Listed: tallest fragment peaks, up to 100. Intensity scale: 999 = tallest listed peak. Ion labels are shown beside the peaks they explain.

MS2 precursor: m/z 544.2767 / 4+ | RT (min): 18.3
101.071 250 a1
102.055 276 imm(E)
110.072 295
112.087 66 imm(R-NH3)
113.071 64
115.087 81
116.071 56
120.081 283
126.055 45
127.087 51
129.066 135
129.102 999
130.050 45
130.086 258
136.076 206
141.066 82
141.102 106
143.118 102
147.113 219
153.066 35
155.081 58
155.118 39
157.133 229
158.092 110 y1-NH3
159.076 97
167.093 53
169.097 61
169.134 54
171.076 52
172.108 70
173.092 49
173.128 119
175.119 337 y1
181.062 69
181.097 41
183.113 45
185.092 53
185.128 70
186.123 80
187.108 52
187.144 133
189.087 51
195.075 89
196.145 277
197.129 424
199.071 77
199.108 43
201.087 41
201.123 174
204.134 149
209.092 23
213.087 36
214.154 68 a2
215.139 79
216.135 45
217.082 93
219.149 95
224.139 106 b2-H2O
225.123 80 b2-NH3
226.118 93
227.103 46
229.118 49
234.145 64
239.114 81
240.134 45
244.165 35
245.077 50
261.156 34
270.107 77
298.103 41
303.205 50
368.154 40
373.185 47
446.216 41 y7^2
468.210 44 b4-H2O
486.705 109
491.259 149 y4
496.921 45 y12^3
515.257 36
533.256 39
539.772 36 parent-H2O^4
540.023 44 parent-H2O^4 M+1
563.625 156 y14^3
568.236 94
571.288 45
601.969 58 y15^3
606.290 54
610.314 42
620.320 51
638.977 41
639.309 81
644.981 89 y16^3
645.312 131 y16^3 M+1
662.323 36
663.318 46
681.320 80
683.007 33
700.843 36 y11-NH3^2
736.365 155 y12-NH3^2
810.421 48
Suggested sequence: QLEDTVALRQEREDSTQR
Reliability: 90%
PTMs: none
Molecular formula: C87H148N30O35
Precursor error: +2.5 ppm
Bond coverage: 7 of 17
Protein: Serine/threonine-protein kinase MRCK beta (CDC42BPB, Q9Y5S2)
Position in protein: 510-527
Taxon: Homo sapiens

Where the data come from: The sample was taken from Homo sapiens. Recorded for this sample: strain: HUVEC (primary human umbilical vein endothelial cells); material: endothelial cells; extract: cytoplasmic protein fraction; treatment: untreated control; method: Q Exactive, data-dependent acquisition, label-free. Proteolytic enzyme: trypsin. Method used for fragmentation: HCD.